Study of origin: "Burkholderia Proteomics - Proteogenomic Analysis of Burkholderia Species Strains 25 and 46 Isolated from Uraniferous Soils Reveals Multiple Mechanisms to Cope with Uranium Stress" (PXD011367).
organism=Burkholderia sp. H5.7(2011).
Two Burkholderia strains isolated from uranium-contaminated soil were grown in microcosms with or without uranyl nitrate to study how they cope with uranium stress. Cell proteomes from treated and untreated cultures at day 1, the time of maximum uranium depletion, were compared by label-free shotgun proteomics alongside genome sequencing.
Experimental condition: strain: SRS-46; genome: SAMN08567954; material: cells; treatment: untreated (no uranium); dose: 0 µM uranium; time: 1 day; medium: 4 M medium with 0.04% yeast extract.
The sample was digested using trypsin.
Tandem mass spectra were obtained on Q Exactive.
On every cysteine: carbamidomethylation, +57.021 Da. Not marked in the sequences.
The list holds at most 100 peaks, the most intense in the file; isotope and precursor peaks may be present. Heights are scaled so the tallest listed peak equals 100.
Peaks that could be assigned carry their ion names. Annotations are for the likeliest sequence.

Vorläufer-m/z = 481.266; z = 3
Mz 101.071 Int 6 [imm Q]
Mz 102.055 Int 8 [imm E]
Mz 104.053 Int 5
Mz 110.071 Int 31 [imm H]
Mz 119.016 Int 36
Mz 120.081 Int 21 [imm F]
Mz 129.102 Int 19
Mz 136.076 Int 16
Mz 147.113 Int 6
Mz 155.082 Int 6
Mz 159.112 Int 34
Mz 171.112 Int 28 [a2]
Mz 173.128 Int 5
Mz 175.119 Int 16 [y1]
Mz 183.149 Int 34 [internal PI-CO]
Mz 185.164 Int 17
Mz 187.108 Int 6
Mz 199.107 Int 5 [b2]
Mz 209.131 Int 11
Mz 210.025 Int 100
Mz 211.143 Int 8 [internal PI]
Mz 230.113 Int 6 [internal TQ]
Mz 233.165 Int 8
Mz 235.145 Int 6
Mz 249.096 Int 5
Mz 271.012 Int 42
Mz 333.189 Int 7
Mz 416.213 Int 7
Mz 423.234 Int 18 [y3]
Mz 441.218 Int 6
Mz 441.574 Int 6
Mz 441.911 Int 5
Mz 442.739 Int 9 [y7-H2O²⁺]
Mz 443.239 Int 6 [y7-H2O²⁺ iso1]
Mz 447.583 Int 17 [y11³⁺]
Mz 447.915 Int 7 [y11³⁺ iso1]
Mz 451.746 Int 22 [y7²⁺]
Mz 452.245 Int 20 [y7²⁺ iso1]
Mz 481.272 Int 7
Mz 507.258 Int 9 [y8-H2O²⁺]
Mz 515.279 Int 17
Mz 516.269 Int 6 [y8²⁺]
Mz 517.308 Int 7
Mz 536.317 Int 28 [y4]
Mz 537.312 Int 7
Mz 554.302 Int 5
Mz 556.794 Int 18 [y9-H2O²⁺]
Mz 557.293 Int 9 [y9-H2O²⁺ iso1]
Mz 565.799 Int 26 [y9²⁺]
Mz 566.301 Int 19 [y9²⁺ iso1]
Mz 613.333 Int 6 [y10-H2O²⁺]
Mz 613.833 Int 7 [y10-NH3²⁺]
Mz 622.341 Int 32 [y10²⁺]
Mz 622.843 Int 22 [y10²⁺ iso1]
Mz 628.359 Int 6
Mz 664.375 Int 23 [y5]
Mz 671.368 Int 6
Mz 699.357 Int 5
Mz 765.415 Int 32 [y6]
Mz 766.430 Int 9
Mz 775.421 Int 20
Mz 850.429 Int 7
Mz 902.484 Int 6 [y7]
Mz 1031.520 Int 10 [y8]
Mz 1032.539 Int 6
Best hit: TPIVEHTQLFTR (99%)
Molecular formula: C65H104N18O19 | Calculated monoisotopic mass: 1440.7725 Da | Backbone bonds with an ion: 10 of 11 | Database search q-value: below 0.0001 | Neutral mass: 1440.776 Da | Residues whose order the peaks leave open: F10-T11